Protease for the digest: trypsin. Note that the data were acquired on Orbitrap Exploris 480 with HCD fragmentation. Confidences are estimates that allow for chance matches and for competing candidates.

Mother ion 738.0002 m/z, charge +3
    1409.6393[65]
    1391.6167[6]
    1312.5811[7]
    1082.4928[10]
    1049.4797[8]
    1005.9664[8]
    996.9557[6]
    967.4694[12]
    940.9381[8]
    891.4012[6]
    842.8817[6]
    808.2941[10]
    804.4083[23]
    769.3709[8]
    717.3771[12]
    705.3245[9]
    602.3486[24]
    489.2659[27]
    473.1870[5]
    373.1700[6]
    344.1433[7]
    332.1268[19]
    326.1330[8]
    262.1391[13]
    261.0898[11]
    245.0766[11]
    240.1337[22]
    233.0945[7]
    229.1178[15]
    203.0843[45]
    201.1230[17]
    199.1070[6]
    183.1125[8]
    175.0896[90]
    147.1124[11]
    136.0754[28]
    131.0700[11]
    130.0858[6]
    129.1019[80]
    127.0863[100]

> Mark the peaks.
175.0896 is a2, 129.1019 is y1-H2O, 1409.6393 is y13, 203.0843 is b2, 136.0754 is Imm-Y, 489.2659 is y5, 602.3486 is y6, 804.4083 is y8, 332.1268 is b3, 201.1230 is int EV-CO, 229.1178 is int EV, 262.1391 is y2, 967.4694 is y9, 717.3771 is y7, 261.0898 is int ME, 147.1124 is y1, 245.0766 is int DE, 1082.4928 is y10, 705.3245 is y13^2+, 940.9381 is y17^2+, 326.1330 is int EVD-H2O, 769.3709 is y14^2+, 233.0945 is int ME-CO, 344.1433 is int EVD, 1312.5811 is y12, 1391.6167 is y13-H2O, 199.1070 is int PT, 996.9557 is y18-NH3^2+, 130.0858 is y1-NH3, 891.4012 is y16^2+, 373.1700 is int DEK, 473.1870 is int EVDE

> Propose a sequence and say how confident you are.
AMEVDEKPTEDYSDIGGLDK
Confidence in the match: 0.99

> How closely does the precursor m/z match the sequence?
The expected m/z is 738.0036, making the error -4.6 ppm.

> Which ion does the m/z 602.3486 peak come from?
Peak at m/z 602.3486, assigned y6: the last 6 residues (IGGLDK), charge 1+.

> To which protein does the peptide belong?
AAA+ ATPase domain-containing protein (AXG93_862s1010, A0A176WJA4), residues 159 to 178.

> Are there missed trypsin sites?
It has none.